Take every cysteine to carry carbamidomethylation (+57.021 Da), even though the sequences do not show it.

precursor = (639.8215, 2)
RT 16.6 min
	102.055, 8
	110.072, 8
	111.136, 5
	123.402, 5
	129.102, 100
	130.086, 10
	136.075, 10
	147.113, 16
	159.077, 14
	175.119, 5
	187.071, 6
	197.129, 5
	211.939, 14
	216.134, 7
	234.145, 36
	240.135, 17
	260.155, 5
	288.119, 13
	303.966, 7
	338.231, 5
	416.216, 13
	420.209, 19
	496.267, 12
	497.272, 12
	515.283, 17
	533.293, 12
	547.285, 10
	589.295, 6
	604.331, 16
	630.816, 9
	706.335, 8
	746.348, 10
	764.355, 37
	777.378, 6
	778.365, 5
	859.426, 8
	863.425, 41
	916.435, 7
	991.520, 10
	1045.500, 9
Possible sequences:
1) TGEKVCALGESK (99%)
PTMs: only the fixed ones | Monoisotopic mass: 1277.6286 Da | Error: -0.1 ppm | Share of listed intensity explained: 78% | Bond coverage: 10 of 11 | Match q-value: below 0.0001 | Protein's organism: Mus musculus | Precursor neutral mass: 1277.628 Da
Labelled peaks:
	102.055, 8 "imm(E)"
	110.072, 8 "?"
	111.136, 5 "?"
	123.402, 5 "?"
	129.102, 100 "y1-18"
	130.086, 10 "y1-17"
	136.075, 10 "?"
	147.113, 16 "y1"
	159.077, 14 "b2"
	175.119, 5 "?"
	187.071, 6 "int(GE)"
	197.129, 5 "?"
	211.939, 14 "?"
	216.134, 7 "y2-18"
	234.145, 36 "y2"
	240.135, 17 "?"
	260.155, 5 "?"
	288.119, 13 "b3"
	303.966, 7 "?"
	338.231, 5 "?"
	416.216, 13 "b4"
	420.209, 19 "y4"
	496.267, 12 "y9(2+)"
	497.272, 12 "b5-18"
	515.283, 17 "b5"
	533.293, 12 "y5"
	547.285, 10 "?"
	589.295, 6 "y11(2+)"
	604.331, 16 "y6"
	630.816, 9 "precursor-18(2+)"
	706.335, 8 "?"
	746.348, 10 "b7"
	764.355, 37 "y7"
	777.378, 6 "?"
	778.365, 5 "?"
	859.426, 8 "b8"
	863.425, 41 "y8"
	916.435, 7 "?"
	991.520, 10 "y9"
	1045.500, 9 "b10"

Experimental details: Taxonomy: Mus musculus. Protein digestion was performed with trypsin. Fragmentation by HCD; spectra measured on Q Exactive HF.